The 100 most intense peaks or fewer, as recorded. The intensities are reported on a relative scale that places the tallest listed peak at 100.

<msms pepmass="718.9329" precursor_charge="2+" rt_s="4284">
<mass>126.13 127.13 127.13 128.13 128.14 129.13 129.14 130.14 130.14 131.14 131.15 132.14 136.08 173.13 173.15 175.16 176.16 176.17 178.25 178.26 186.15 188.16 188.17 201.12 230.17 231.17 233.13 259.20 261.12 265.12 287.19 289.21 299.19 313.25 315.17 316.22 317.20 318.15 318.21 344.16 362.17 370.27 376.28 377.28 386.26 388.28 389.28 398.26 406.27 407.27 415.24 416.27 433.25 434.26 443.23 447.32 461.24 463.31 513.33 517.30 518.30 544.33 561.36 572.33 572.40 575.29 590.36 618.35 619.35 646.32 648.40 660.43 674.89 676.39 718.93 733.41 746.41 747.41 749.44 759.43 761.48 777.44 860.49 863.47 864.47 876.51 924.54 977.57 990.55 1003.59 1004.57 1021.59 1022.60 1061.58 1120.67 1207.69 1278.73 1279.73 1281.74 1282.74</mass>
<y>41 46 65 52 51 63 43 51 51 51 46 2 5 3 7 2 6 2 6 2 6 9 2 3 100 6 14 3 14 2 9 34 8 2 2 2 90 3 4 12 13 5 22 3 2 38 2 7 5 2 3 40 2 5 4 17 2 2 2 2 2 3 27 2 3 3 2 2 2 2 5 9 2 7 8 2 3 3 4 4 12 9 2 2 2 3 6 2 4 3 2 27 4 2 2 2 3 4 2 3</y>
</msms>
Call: [TMT6plex]-SVPYTVNAK[TMT6plex]
Certainty: 99%
Mods: a TMT 6/10/11-plex tag on the N-terminus and a TMT 6/10/11-plex tag on K9
Formula: C60[13C]8H111N13[15N]2O18
Share of listed intensity explained: 89%
Cleavages seen: 8 of 8
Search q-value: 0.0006
Taxon: Desulfitobacterium hafniense
Specificity: one end was not made by the enzyme
Stretches of unproven order: none
Assignments: 230.17 = cleaved tag, 317.20 = b1, 127.13 = tag reporter, 129.13 = tag reporter, 128.13 = tag reporter, 130.14 = tag reporter, 128.14 = tag reporter, 130.14 = tag reporter, 131.14 = tag reporter, 127.13 = tag reporter, 131.15 = tag reporter, 129.14 = tag reporter, 126.13 = tag reporter, 416.27 = b2, 388.28 = a2, 289.21 = a1, 1021.59 = y7, 561.36 = y3, 376.28 = y1, 447.32 = y2, 233.13 = internal-PY-CO, 261.12 = internal-PY, 362.17 = internal-PYT, 761.48 = y5, 344.16 = internal-PYT-H2O, 660.43 = y4, 777.44 = b5, 718.93 = prec^2+, 676.39 = b4, 398.26 = b2-H2O, 924.54 = y6, 231.17 = cleaved tag M+1, 136.08 = imm Y, 648.40 = a4, 318.21 = b1 M+1, 990.55 = b7, 1022.60 = y7 M+1, 759.43 = b5-H2O, 749.44 = a5, 173.13 = internal-TV-CO, 575.29 = internal-PYTVN, 544.33 = y3-NH3, 1003.59 = y7-H2O, 377.28 = y1 M+1, 201.12 = internal-TV, 876.51 = b6, 461.24 = internal-VPYT, 1120.67 = y8, 1004.57 = y7-NH3, 389.28 = a2 M+1, 315.17 = internal-TVN, 646.32 = internal-PYTVNA, 265.12 = internal-YT, 1061.58 = b8, 132.14 = tag reporter M+1, 513.33 = b3

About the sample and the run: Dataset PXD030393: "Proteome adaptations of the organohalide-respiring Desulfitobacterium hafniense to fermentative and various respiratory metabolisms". Derived from Desulfitobacterium hafniense DCB-2. Digestion enzyme: trypsin. Acquisition details: instrument Orbitrap Fusion Lumos, fragmentation HCD.